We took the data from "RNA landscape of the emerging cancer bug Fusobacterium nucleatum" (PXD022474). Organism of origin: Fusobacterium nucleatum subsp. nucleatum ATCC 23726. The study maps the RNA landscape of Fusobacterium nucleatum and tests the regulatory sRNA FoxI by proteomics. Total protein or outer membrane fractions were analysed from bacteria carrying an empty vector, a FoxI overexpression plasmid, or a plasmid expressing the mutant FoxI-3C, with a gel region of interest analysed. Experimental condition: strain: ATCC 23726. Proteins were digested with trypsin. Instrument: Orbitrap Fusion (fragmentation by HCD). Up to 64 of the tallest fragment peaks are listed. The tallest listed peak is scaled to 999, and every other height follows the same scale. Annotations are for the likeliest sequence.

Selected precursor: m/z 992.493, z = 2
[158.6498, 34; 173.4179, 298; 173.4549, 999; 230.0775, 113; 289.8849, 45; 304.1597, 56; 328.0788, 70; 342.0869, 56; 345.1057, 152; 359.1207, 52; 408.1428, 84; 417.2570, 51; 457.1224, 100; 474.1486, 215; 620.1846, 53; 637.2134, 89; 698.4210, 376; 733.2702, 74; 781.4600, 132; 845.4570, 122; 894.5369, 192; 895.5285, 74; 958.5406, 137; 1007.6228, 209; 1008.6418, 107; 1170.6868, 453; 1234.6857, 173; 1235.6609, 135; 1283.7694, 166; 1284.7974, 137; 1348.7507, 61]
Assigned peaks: 230.08 (b(2)), 304.16 (y(2)), 328.08 (b(3)-NH3), 345.11 (b(3)), 359.12 (NDE internal), 408.14 (DEY internal), 457.12 (b(4)-NH3), 474.15 (b(4)), 620.18 (b(5)-NH3), 637.21 (b(5)), 698.42 (y(6)), 733.27 (b(6)-NH3), 781.46 (y(7)-CH4SO), 845.46 (y(7)), 894.54 (y(8)-CH4SO), 958.54 (y(8)), 1007.62 (y(9)-CH4SO), 1170.69 (y(10)-CH4SO), 1234.69 (y(10)), 1283.77 (y(11)-CH4SO)
Proposed peptide: DNDEYIYILM(+15.99)PLALRE - 0.99
Modifications: oxidation on M10
Elemental formula: C89H138N20O29S
Share of listed intensity explained: 60%
Protein: DNA polymerase III, beta subunit (dnaN, D5RFT5)
Residues: 366-381
Taxon: Fusobacterium nucleatum